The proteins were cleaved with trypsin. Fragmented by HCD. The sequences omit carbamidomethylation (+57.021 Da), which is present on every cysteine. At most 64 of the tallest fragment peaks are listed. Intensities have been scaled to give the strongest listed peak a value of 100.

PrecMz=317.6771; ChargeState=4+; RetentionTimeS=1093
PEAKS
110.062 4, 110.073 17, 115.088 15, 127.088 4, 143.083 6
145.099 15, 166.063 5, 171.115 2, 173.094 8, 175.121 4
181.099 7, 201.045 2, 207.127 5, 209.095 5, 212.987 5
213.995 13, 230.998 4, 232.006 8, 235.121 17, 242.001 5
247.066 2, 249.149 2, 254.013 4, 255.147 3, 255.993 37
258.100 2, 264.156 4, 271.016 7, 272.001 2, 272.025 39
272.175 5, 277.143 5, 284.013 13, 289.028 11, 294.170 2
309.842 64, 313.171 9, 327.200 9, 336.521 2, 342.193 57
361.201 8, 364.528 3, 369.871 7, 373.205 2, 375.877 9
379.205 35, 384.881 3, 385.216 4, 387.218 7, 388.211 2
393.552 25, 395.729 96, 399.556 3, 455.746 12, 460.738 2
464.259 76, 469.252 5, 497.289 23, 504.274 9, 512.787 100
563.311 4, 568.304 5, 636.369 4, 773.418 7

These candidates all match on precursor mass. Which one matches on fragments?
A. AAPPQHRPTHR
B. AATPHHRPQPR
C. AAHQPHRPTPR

B, peptide AATPHHRPQPR.

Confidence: near certain, 99%
Peak assignments: y8(2+) at 512.79, y6(2+) at 395.73, y7(2+) at 464.26, y7(3+) at 309.84, y8(3+) at 342.19, y4 at 497.29, int PH at 235.12, immonium H at 110.07, int AT-CO at 145.10, a2 at 115.09, y7-NH3(2+) at 455.75, y9(3+) at 375.88, y8-NH3(2+) at 504.27, y5(2+) at 327.20, int AT at 173.09, y6-NH3(2+) at 387.22, y6-NH3 at 773.42, b2 at 143.08, int PH-CO at 207.13, y2 at 272.18, y5-NH3 at 636.37, y1 at 175.12, y6(3+) at 264.16, y9(2+) at 563.31, y2-NH3 at 255.15, y10(3+) at 399.56, y4(2+) at 249.15, int HR at 294.17